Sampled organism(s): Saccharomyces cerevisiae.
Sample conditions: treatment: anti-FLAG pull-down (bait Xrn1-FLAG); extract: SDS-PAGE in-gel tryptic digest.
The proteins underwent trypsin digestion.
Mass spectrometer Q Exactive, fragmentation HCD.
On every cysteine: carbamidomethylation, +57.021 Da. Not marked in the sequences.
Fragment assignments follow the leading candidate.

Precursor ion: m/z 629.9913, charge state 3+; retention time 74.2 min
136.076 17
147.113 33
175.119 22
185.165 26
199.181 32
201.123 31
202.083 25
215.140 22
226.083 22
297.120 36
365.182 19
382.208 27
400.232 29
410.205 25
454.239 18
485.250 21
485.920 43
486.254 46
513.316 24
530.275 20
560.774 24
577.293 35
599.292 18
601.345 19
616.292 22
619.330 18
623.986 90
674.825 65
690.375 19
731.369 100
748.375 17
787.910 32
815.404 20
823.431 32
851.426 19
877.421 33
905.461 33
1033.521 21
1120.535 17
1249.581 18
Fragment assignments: 147.113 y1 | 619.330 y5 | 748.375 y6 | 877.421 y7 | 1120.535 y9 | 560.774 y9^2 | 1249.581 y10 | 674.825 y11^2 | 731.369 y12^2 | 787.910 y13^2 | 823.431 y14^2 | 616.292 y10-H2O^2 | 226.083 b2-NH3 | 297.120 b3-NH3 | 410.205 b4-NH3 | 623.986 precursor-H2O^3
Top hit: QNAIIVEDKEELETEK, probability 99%
Mods: none
Molecular formula: C80H134N20O32
Explained intensity: 49%
Protein match: 5'-3' exoribonuclease 1 (XRN1, P22147)
Position in protein: 486-501
Organism: Saccharomyces cerevisiae
Order not fixed by the main ion series: Q1-N2, D8-K9, L12-E15